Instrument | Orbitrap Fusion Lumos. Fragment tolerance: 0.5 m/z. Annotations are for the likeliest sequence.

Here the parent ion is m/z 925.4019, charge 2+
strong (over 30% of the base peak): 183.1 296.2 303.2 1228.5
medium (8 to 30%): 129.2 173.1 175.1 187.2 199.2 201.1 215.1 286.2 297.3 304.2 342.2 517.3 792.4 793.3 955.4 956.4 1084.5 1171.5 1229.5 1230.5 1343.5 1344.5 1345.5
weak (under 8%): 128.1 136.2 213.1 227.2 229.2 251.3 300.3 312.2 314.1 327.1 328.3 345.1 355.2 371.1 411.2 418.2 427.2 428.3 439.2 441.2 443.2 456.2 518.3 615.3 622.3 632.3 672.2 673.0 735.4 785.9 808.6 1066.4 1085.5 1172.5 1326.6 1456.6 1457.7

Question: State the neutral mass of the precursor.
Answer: Result 1848.789 Da; calc: (m/z − 1.00728) × 2.

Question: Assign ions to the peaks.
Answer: Imm-Y (136.2), y1 (175.1), b2-H3PO4 (183.1), y2-NH3 (286.2), b3-H3PO4 (296.2), y2 (303.2), y3 (418.2), y4 (517.3), y4 isotope (518.3), y5-NH3 (615.3), b5 (622.3), y5 (632.3), y12++ (672.2), y6 (735.4), y7 (792.4), y7 isotope (793.3), y8 (955.4), y8 isotope (956.4), y9-H2O (1066.4), y9 (1084.5), y9 isotope (1085.5), y10 (1171.5), y10 isotope (1172.5), y11 (1228.5), y11 isotope (1229.5), y12-NH3 (1326.6), y12 (1343.5), y12 isotope (1344.5), y13 (1456.6), y13 isotope (1457.7)

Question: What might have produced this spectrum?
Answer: VT[Phospho]LLDGSEYGCDVDKR, very high, 99%

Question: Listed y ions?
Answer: y1, y2, y3, y4, y5, y6, y7, y8, y9, y10, y11, y12 and y13.

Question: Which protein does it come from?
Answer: Band 4.1-like protein 3 (Epb41l3, Q9WV92), residues 122 to 137.